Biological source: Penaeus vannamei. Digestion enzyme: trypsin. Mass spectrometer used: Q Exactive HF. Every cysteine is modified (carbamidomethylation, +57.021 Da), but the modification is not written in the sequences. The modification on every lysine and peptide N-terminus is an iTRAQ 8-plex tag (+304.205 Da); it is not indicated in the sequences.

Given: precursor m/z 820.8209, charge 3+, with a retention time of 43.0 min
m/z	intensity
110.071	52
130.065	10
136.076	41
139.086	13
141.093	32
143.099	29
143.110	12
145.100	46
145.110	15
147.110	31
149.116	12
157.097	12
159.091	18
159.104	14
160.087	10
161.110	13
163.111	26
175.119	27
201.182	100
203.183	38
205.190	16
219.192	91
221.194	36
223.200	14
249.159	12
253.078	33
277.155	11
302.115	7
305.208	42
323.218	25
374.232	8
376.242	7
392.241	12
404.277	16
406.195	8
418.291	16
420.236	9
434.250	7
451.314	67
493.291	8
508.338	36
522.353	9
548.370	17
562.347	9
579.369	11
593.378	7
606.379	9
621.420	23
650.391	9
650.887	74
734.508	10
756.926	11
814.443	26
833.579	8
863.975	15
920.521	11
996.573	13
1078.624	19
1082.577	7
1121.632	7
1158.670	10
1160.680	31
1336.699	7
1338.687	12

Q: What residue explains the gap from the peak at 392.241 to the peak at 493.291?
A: The peaks are 101.050 apart, matching threonine (T) with residue mass 101.048.

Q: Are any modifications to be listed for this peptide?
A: No reportable modification.

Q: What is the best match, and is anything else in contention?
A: STIFKDPDDVIIGK
Confidence: confident, 99%
Next best: -

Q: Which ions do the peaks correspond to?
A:
ion	m/z
b1	392.241
y1	451.314
b2	493.291
y2	508.338
b5++	593.378
b3	606.379
y3	621.420
b6++	650.887
y4	734.508
b8++	756.926
b9++	814.443
y5	833.579
b10++	863.975
b11++	920.521
b13-H2O++	996.573
y8	1160.680

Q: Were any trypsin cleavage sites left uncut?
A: Total missed: 1 (after K5).

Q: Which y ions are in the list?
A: y1, y2, y3, y4, y5 and y8.

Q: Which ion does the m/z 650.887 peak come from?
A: The ion observed at m/z 650.887 is b6++. It represents the first 6 residues (STIFKD), charge 2+.

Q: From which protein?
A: Arp2/3 complex 34 kDa subunit (C7M84_015040, A0A423SRV7), residues 168 to 181.